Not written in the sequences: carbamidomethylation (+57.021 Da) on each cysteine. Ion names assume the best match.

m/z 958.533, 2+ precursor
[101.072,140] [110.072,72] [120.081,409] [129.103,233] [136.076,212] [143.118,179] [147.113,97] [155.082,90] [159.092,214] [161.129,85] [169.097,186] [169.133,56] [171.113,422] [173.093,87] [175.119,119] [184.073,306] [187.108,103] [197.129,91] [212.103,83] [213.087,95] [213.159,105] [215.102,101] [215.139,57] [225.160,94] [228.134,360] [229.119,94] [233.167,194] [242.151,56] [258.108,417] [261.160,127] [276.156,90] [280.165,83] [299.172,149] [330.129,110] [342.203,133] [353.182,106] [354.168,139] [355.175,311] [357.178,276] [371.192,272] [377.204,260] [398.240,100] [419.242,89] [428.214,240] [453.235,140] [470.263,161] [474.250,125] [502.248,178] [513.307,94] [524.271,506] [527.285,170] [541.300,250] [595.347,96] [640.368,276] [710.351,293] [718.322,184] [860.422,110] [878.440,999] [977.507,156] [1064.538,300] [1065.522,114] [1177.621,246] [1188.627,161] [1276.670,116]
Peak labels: -
ID: none found

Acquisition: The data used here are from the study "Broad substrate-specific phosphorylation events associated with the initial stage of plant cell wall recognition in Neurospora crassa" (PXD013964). The biological source of the sample is Neurospora crassa. Sample details: strain: FGSC 2489; genotype: wild type; medium: Vogel's salts, pre-grown on 2% sucrose; treatment: D-galacturonic acid + L-rhamnose; dose: 1 mM each; time: 2 minute. Digestion enzyme: trypsin. MS/MS acquired on Q Exactive.